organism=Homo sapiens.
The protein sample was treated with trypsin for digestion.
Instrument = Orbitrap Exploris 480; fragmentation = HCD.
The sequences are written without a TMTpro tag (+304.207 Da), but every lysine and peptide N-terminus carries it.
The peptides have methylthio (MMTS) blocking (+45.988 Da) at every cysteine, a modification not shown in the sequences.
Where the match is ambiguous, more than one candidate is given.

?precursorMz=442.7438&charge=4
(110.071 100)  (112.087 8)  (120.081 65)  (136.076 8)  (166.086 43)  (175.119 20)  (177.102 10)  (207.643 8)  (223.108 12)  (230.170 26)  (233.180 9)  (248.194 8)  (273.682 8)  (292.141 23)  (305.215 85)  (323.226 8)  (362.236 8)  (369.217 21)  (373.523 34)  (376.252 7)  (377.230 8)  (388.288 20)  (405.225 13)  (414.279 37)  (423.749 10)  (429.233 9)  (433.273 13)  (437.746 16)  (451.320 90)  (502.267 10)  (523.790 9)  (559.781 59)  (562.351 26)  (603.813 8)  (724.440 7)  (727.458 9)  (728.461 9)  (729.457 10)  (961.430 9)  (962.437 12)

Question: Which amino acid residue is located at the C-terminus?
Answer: It is lysine (K).

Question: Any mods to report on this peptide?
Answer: None.

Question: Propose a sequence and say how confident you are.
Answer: FERHEDAQK
P(correct): 0.99

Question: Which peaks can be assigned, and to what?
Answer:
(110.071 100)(H immonium)  (112.087 8)(R-NH3 immonium)  (120.081 65)(F immonium)  (136.076 8)(n/a)  (166.086 43)(n/a)  (175.119 20)(n/a)  (177.102 10)(n/a)  (207.643 8)(n/a)  (223.108 12)(n/a)  (230.170 26)(n/a)  (233.180 9)(n/a)  (248.194 8)(n/a)  (273.682 8)(n/a)  (292.141 23)(n/a)  (305.215 85)(tag ion)  (323.226 8)(n/a)  (362.236 8)(n/a)  (369.217 21)(b3++)  (373.523 34)(b6+++)  (376.252 7)(n/a)  (377.230 8)(n/a)  (388.288 20)(n/a)  (405.225 13)(n/a)  (414.279 37)(n/a)  (423.749 10)(n/a)  (429.233 9)(b4-NH3++)  (433.273 13)(n/a)  (437.746 16)(b4++)  (451.320 90)(y1+)  (502.267 10)(b5++)  (523.790 9)(n/a)  (559.781 59)(b6++)  (562.351 26)(y2-NH3+)  (603.813 8)(n/a)  (724.440 7)(n/a)  (727.458 9)(n/a)  (728.461 9)(n/a)  (729.457 10)(n/a)  (961.430 9)(n/a)  (962.437 12)(n/a)